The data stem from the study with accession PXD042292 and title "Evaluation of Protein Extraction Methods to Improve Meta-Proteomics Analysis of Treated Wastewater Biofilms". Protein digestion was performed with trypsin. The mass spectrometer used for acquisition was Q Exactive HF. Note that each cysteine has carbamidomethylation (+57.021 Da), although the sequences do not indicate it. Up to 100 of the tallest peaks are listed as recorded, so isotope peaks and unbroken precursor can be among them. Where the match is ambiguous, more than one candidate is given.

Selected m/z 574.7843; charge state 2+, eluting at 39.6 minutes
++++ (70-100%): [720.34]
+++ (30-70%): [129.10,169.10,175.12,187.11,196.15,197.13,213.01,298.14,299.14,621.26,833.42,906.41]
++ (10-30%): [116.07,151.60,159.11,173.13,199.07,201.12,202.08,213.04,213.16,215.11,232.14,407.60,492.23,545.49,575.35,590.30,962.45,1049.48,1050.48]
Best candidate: VSEIVEMEGR [0.99]
PTMs: none
Precursor mass error: -0.2 ppm
Share of listed intensity explained: 55%
Backbone bonds with an ion: 8 of 9
Taxon: Escherichia coli
Labelled peaks:
ion	m/z
y1	175.12
y2	232.14
y4	492.23
y5	621.26
y6	720.34
y7	833.42
y8	962.45
y9	1049.48
b2	187.11
y2-NH3	215.11
b2-H2O	169.10
b3-H2O	298.14
a2	159.11
internal IV	213.16
y9 isotope	1050.48